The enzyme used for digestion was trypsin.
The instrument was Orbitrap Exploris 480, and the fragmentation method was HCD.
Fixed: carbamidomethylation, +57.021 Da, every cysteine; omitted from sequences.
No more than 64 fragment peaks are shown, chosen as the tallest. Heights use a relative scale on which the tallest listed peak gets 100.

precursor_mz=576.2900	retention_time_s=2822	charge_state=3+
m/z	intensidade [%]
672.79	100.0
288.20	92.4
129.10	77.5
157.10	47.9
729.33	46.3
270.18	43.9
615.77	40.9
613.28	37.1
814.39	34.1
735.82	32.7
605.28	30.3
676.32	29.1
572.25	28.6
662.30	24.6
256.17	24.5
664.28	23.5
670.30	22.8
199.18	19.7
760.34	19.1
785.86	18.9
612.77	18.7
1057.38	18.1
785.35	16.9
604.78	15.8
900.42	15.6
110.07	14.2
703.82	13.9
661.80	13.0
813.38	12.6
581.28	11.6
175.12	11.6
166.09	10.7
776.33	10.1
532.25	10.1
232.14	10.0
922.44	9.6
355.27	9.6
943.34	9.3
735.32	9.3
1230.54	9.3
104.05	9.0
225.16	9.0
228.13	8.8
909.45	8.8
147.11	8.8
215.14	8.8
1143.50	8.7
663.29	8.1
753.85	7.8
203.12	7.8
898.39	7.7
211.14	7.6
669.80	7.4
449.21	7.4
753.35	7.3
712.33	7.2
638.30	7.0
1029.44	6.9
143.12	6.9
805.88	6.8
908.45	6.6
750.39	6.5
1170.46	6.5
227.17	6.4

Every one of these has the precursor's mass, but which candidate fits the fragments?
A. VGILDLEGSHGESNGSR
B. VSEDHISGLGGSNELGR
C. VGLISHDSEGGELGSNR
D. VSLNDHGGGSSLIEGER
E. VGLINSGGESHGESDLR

Answer: E

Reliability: 0.90
Explained peaks:
imm H: 110.07
a(2): 129.10
b(2): 157.10
y(1): 175.12
int. LI-CO: 199.18
int. LI: 227.17
int. IN: 228.13
b(3): 270.18
y(2): 288.20
y(11)^2: 572.25
y(12)^2: 615.77
y(13)-NH3^2: 664.28
y(13)^2: 672.79
y(6): 676.32
y(14)^2: 729.33
y(7): 813.38
y(16)^2: 814.39
y(8): 900.42
y(11): 1143.50
y(12): 1230.54